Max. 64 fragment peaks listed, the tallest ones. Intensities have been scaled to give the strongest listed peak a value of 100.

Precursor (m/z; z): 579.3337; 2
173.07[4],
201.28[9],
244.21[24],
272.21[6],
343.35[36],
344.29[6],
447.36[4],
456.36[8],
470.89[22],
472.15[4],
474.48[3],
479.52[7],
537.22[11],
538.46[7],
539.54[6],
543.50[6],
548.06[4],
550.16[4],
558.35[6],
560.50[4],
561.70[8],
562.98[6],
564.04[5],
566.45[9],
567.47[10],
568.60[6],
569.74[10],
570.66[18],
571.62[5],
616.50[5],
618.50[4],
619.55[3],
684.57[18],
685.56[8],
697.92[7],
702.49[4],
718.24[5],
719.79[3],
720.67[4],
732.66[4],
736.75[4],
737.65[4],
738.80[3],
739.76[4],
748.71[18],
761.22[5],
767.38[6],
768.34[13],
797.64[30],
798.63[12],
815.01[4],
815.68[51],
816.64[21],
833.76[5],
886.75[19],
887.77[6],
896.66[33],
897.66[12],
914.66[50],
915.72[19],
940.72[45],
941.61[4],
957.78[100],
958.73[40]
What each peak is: 569.74 = y(5); 684.57 = y(6); 815.68 = y(7); 886.75 = y(8); 957.78 = y(9); 201.28 = b(2); 272.21 = b(3); 474.48 = b(5); 702.49 = b(7); 914.66 = b(9); 896.66 = b(9)-H2O; 244.21 = y(2) or a(3); 343.35 = y(3) or b(4); 797.64 = b(8)-H2O or y(7)-H2O; 570.66 = precursor-H2O++; 685.56 = y(6) isotope; 816.64 = y(7) isotope; 887.77 = y(8) isotope; 897.66 = b(9)-H2O isotope; 915.72 = b(9) isotope; 958.73 = y(9) isotope
Top candidate: TVAAMDILVPK
Probability correct: 99%
PTMs: none; Molecular formula: C52H92N12O15S; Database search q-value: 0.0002; Precursor neutral mass: 1156.653 Da; Residues whose order the peaks leave open: T1-V2, L8-V9, P10-K11

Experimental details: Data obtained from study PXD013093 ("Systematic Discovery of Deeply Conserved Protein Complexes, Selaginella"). The biological source of the sample is Selaginella moellendorffii. Sample details: run type: fraction series; material: green tissue; extract: native protein extract, size exclusion chromatography; fraction: SEC fraction 23. For digestion, trypsin was used. Run on Orbitrap Fusion Lumos. Fragment m/z values are accurate only to about 0.5.